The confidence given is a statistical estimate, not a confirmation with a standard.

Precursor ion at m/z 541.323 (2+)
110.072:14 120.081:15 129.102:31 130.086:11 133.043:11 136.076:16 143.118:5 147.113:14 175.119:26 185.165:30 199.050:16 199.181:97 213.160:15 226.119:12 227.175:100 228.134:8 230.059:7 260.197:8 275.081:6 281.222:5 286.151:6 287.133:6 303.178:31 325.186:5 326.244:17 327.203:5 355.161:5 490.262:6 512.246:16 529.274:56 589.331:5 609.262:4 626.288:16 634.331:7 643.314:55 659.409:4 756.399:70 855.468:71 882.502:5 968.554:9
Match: LLVINPEQR (firm)
PTMs: none
Cleavages seen: 7 of 8
Source protein: Aurora kinase (LOC118267187, A0A2H1VUQ0)
Protein positions: 309-317
Taxon: Spodoptera frugiperda
Precursor neutral mass: 1080.631 Da
Residues the ladder does not order: P6-E7
Annotated peaks:
175.119 → y1
185.165 → internal LV-CO
199.181 → a2
213.160 → internal LV
227.175 → b2
228.134 → internal IN
286.151 → y2-NH3
303.178 → y2
325.186 → internal INP
326.244 → b3
327.203 → internal VIN
355.161 → internal PEQ
512.246 → y4-NH3
529.274 → y4
626.288 → y5-NH3
643.314 → y5
756.399 → y6
855.468 → y7
968.554 → y8

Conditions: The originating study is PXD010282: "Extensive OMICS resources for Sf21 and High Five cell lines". Species in the dataset: Spodoptera frugiperda and Trichoplusia ni. The sample: strain: Sf21; material: cells; extract: tryptic peptides, high pH reversed-phase prefractionated; method: MaxQuant Andromeda peak list, HCD FTMS. The protease used was trypsin. These are deconvoluted peaks, so an ion of higher charge, the precursor included, can appear at its 1+ m/z.